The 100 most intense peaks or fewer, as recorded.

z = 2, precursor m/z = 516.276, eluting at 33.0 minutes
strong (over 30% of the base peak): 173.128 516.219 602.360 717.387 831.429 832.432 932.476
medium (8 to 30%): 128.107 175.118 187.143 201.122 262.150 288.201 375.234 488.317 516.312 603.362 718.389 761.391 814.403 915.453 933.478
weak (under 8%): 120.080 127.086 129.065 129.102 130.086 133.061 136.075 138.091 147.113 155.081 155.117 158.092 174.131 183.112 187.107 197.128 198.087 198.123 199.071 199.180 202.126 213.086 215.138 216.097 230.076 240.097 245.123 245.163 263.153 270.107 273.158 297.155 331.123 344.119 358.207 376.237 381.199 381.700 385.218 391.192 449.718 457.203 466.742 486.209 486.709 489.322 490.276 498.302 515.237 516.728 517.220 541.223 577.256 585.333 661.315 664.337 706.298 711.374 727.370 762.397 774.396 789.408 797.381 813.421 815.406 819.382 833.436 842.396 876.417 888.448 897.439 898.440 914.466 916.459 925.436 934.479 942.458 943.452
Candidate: VTNDNLLSR
Chance of being right: 99%
Modified residues: none; Calculated monoisotopic mass: 1030.5407 Da; Intensity explained: 64%; Source protein: Titin (Ttn, A2ASS6); Protein's organism: Mus musculus; Precursor neutral mass: 1030.537 Da
Peak annotations: 175.118 is y1; 262.150 is y2; 375.234 is y3; 488.317 is y4; 602.360 is y5; 717.387 is y6; 831.429 is y7; 932.476 is y8; 466.742 is y8++; 201.122 is b2; 158.092 is y1-NH3; 245.123 is y2-NH3; 358.207 is y3-NH3; 585.333 is y5-NH3; 813.421 is y7-H2O; 814.403 is y7-NH3; 914.466 is y8-H2O; 915.453 is y8-NH3; 183.112 is b2-H2O; 297.155 is b3-H2O; 173.128 is a2; 198.087 is int TN-H2O; 216.097 is int TN; 230.076 is int ND; 331.123 is int TND; 344.119 is int NDN; 457.203 is int NDNL; 174.131 is a2 isotope; 202.126 is b2 isotope; 263.153 is y2 isotope; 376.237 is y3 isotope; 489.322 is y4 isotope; 603.362 is y5 isotope; 718.389 is y6 isotope; 815.406 is y7-NH3 isotope; 832.432 is y7 isotope; 833.436 is y7 2nd isotope; 916.459 is y8-NH3 isotope; 933.478 is y8 isotope; 934.479 is y8 2nd isotope
Apparently also in the isolation window: TLLEGEESR, charge 2, m/z 517.26; its peaks: 215.138 is b2; 391.192 is y3; 577.256 is y5; 706.298 is y6; 819.382 is y7

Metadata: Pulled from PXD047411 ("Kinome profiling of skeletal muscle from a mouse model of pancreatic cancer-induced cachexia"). Material from Mus musculus was analysed. Experimental condition: strain: C57BL/6J; material: quadriceps muscle; extract: multiplexed kinase inhibitor bead enrichment. Digestion: trypsin. MS instrument: Q Exactive HF | fragmentation: HCD.